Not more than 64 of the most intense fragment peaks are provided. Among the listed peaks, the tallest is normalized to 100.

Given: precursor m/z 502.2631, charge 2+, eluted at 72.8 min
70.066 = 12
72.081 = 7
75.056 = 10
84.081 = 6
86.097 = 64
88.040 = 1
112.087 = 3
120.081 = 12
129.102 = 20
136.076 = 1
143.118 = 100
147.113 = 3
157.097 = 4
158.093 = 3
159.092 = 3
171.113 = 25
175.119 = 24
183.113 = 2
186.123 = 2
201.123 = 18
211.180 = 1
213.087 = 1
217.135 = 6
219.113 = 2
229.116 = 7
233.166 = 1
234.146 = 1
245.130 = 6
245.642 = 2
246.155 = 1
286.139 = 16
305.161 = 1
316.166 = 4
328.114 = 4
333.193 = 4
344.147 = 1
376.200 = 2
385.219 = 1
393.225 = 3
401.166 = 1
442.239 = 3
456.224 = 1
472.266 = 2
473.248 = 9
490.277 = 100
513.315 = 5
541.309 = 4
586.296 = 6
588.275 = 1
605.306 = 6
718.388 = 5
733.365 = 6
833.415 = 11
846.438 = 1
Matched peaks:
imm P 70.07
imm L/I 86.10
imm D 88.04
imm R-NH3 112.09
imm F 120.08
a2+ 143.12
y1-NH3+ 158.09
b2+ 171.11
y1+ 175.12
internal ID-CO 201.12
internal DP 213.09
internal PF-CO 217.14
internal FA 219.11
internal ID 229.12
internal PF 245.13
y4++ 245.64
y2+ 246.16
b3+ 286.14
internal PFA 316.17
internal DLD 344.15
y3-NH3+ 376.20
y3+ 393.23
y4-H2O+ 472.27
y4-NH3+ 473.25
y4+ 490.28
y5-NH3+ 588.28
y5+ 605.31
y6+ 718.39
y7+ 833.42
Possible identities:
- GIDLDPFAR - 0.99
Precursor error: -1.8 ppm
Explained intensity: 82%
Cleavages seen: 7 of 8
Observed mass: 1002.512 Da
Order taken from the database: G1-I2

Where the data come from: The sample originates from Hyphomicrobium sp. MC8b. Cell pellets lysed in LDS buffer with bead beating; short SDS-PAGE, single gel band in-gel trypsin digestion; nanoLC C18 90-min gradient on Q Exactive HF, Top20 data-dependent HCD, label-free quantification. Protease used: trypsin. Instrument | Q Exactive HF.